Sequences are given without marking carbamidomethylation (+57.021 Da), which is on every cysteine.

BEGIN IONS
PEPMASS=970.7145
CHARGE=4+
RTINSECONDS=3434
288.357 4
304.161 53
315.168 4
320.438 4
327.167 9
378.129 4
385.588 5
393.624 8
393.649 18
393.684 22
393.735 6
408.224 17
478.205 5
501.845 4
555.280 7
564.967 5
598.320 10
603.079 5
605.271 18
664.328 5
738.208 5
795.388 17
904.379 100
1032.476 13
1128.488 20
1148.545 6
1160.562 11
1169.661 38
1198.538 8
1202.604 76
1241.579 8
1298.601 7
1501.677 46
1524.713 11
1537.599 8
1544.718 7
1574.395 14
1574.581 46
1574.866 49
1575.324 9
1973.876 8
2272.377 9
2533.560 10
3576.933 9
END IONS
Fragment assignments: 304.161 y2, 315.168 b3, 378.129 internal DDF, 408.224 internal PPVN, 555.280 b6-NH3, 598.320 internal PEDKK, 605.271 y4, 904.379 y7, 1032.476 y8, 1148.545 y19 2+, 1160.562 y9, 1501.677 y12, 1973.876 y16
Putative IDs:
#1 VQSGSLLDDFDPPVNPPKEIDDPEDKKPSDWDER (confidence 90%)
Modified residues: none
Elemental formula: C169H255N43O62
Theoretical neutral mass: 3878.8123 Da
Error: +4.3 ppm
From protein: SmIrV1 protein (Q04702)
Protein positions: 235-268
Neutral mass: 3878.829 Da
Order taken from the database: V1-S3, G4-N15, P16-K18, E19-D22, P23-D25, P28-D30, W31-D32, E33-R34

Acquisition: This sample is of Schistosoma mansoni origin. Sample details: material: esophageal fragment; time: adult, 45 days after mouse infection. Proteolytic enzyme: trypsin.